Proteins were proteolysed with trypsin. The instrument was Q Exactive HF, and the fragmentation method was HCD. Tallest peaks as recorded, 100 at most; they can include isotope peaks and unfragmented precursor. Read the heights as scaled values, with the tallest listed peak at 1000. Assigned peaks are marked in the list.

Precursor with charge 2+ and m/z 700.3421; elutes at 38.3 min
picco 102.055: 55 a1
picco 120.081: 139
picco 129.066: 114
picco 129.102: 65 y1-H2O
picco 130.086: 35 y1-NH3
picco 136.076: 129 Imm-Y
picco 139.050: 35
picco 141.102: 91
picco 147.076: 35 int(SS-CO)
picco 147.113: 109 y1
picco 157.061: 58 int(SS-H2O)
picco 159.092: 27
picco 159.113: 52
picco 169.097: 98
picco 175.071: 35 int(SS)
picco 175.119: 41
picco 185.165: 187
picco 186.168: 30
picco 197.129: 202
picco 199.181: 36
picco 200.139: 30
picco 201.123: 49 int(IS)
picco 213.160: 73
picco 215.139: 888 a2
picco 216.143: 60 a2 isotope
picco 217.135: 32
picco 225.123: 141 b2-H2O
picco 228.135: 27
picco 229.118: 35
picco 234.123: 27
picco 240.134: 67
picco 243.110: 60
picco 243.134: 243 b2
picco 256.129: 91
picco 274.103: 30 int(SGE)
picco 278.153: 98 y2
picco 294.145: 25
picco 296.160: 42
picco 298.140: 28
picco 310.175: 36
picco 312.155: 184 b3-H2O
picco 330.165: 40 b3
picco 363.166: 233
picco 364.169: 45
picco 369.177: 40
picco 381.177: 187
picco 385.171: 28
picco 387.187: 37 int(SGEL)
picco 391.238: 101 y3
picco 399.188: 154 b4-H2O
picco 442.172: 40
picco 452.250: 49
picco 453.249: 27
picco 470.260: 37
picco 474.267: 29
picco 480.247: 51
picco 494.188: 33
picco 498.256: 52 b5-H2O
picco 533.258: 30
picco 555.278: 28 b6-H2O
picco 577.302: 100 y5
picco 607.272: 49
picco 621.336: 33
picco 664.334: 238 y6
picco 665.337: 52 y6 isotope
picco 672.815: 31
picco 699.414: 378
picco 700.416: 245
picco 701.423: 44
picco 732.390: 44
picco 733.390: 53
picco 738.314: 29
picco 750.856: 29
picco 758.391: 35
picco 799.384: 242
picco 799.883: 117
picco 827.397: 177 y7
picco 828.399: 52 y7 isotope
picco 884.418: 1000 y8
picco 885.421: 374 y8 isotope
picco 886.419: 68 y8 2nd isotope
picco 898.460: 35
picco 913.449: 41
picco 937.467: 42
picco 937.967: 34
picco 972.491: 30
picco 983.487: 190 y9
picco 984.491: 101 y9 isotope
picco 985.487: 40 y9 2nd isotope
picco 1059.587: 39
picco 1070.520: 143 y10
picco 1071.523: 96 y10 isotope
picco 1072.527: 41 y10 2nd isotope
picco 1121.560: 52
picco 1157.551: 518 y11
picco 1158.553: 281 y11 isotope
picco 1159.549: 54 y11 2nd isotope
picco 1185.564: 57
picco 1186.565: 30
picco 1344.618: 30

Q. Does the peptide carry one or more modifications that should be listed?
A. No, nothing to report.

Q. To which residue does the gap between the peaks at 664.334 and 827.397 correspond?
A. Gap 163.063: tyrosine (Y), residue mass 163.063.

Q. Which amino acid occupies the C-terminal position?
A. K, that is, lysine.

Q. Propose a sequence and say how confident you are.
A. EISSVGYSGELMK, 0.99

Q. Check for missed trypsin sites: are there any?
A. No missed sites.

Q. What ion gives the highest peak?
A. It is y8 at m/z 884.418: the last 8 residues (GYSGELMK), charge 1+.

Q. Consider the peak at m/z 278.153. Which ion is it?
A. m/z 278.153 = y2; the last 2 residues (MK), charge 1+.

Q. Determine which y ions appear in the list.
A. y1, y2, y3, y5, y6, y7, y8, y9, y10 and y11.